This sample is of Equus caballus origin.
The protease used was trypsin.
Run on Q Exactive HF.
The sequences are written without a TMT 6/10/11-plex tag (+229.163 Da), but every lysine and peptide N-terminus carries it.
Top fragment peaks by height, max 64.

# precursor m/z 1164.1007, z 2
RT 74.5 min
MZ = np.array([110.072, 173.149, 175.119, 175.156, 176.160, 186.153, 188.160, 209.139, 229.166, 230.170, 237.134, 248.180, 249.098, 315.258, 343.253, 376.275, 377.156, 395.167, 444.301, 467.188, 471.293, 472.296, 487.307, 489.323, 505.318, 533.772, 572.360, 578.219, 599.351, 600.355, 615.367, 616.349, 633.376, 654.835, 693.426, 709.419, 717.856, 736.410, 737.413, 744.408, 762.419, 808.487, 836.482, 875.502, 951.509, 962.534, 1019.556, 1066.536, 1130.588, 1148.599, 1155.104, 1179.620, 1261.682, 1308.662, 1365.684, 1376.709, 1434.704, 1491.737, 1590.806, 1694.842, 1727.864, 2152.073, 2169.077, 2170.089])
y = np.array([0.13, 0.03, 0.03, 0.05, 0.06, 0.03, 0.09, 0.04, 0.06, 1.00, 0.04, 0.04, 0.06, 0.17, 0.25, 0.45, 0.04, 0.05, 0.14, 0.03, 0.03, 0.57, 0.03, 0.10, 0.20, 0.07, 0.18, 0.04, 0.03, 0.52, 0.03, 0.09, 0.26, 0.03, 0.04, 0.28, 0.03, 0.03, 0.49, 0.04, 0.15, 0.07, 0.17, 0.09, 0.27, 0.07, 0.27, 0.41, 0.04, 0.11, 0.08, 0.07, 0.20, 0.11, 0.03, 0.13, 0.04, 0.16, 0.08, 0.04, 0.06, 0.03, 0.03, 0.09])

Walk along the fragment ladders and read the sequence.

In neutral form, the 2+ precursor at m/z 1164.1007 has a mass of 2326.187 Da.

y ladder (C-terminus first), start = water + proton (19.018):
y1 376.275: +357.257 = K(+229.16)
y2 505.318: +129.043 = E
y3 633.376: +128.058 = Q
y4 762.419: +129.043 = E
y5 875.502: +113.083 = L/I
y6 962.534: +87.032 = S
y7 1019.556: +57.022 = G
y8 1148.599: +129.043 = E
y9 1261.682: +113.083 = L/I
y10 1376.709: +115.027 = D
y11 1491.737: +115.028 = D
y12 1590.806: +99.069 = V
y13 1727.864: +137.058 = H
Difference between MH+ and the last y ion: 599.33 = a gap (residues unknown)

b ladder as read from the N-terminus, with a proton (1.007) as the base:
b1 343.253: +342.246 = L/I with the terminal +229.16
b2 472.296: +129.043 = E
b3 600.355: +128.059 = Q
b4 737.413: +137.058 = H
b5 836.482: +99.069 = V
b6 951.509: +115.027 = D
b7 1066.536: +115.027 = D
b8 1179.620: +113.084 = L/I
b9 1308.662: +129.042 = E
b10 1365.684: +57.022 = G
b 1694.842: +329.158 = a gap (residues unknown)
Spacing between the final b ion and MH+ minus water: 614.34 = a gap (residues unknown)

For the matched peptide, LEQHVDDLEGSLEQEK, the calculated mass is 2326.206 Da. Caveat: nothing in these steps tells L from I.

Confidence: 99%
Fragment ions: 110.072 -> imm(H); 209.139 -> int. HV-CO; 230.170 -> intact tag; 237.134 -> int. HV; 315.258 -> a(1); 343.253 -> b(1); 376.275 -> y(1); 377.156 -> int. EQH-H2O; 395.167 -> int. EQH; 444.301 -> a(2); 467.188 -> int. HVDD; 472.296 -> b(2); 487.307 -> y(2)-H2O; 505.318 -> y(2); 572.360 -> a(3); 600.355 -> b(3); 615.367 -> y(3)-H2O; 616.349 -> y(3)-NH3; 633.376 -> y(3); 654.835 -> b(9) 2+; 709.419 -> a(4); 717.856 -> b(11)-H2O 2+; 737.413 -> b(4); 744.408 -> y(4)-H2O; 762.419 -> y(4); 808.487 -> a(5); 836.482 -> b(5); 875.502 -> y(5); 951.509 -> b(6); 962.534 -> y(6); 1019.556 -> y(7); 1066.536 -> b(7); 1130.588 -> y(8)-H2O; 1148.599 -> y(8); 1155.104 -> precursor-H2O 2+; 1179.620 -> b(8); 1261.682 -> y(9); 1308.662 -> b(9); 1365.684 -> b(10); 1376.709 -> y(10); 1434.704 -> b(11)-H2O; 1491.737 -> y(11); 1590.806 -> y(12); 1694.842 -> b(13); 1727.864 -> y(13)